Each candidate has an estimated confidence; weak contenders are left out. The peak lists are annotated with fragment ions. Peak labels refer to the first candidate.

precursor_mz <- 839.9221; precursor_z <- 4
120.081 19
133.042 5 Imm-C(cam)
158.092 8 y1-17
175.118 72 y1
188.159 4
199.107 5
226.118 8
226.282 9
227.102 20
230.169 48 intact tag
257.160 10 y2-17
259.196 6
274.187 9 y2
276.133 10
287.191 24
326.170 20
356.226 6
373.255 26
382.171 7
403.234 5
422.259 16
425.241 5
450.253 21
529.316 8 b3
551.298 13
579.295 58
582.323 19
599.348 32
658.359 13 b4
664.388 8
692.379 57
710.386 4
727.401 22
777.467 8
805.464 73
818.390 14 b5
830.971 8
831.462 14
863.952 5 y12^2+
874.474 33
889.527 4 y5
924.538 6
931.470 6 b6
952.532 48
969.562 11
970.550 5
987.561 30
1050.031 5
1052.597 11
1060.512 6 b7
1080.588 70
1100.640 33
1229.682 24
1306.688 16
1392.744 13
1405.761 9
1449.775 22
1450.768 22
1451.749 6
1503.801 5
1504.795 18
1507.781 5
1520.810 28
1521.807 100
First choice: [+229.1629]-DALEC[+57.0215]LEQAEEIIQQEHSDK[+229.1629]EEVR (fairly confident)
Modified residues: a TMT 6/10/11-plex tag on the N-terminus, carbamidomethylation on C5 and a TMT 6/10/11-plex tag on K20 | Chemical formula: C135[13C]8H232N36[15N]2O52S | Theoretical neutral mass: 3355.6608 Da | Intensity explained: 17% | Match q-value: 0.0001 | Protein: Interferon-induced protein with tetratricopeptide repeats 5 (IFIT5, Q13325) | Species: Homo sapiens | Precursor neutral mass: 3355.659 Da | Stretches of unproven order: D1-L3, Q8-I12, I13-D19, K20-E22

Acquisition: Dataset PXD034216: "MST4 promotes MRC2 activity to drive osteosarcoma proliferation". The sample was prepared from Homo sapiens. The study examines how the kinase MST4 drives osteosarcoma cell proliferation. SaOS-2 osteosarcoma cells overexpressing MST4 were compared with empty-vector control cells (three dish replicates each) by TMT-labelled quantitative proteomics, with follow-up PRM validation and siRNA knockdown of candidate proteins. Recorded for this sample: strain: SaOS-2; material: osteosarcoma cells; tmt mix: MST4 overexpression and empty vector control, three replicates each. The sample was digested using trypsin. Fragmentation: HCD; instrument: Orbitrap Fusion.